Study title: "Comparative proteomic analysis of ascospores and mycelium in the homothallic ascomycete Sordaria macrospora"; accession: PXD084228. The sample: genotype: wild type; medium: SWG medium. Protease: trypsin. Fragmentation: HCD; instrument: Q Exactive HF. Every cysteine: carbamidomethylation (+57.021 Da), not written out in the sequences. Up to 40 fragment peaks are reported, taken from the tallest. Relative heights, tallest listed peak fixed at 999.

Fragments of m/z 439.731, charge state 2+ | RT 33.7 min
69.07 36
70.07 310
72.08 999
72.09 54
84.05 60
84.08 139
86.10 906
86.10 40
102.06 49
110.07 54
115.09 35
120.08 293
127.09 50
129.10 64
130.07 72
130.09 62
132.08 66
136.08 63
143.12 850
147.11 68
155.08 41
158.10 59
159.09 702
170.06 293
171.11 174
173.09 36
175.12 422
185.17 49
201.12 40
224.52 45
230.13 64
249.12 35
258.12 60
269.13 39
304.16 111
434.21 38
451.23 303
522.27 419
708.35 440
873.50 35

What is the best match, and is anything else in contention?
AVWAFER
Conf.: 99%

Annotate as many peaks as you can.
72.08,imm. V
84.05,imm. E-H2O
102.06,imm. E
120.08,imm. F
143.12,a2
158.10,y1-NH3
159.09,imm. W
171.11,b2
175.12,y1
230.13,int. WA-CO
258.12,int. WA
304.16,y2
434.21,y3-NH3
451.23,y3
522.27,y4
708.35,y5

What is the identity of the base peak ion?
m/z 72.08 is due to imm. V, that is, the immonium ion of valine.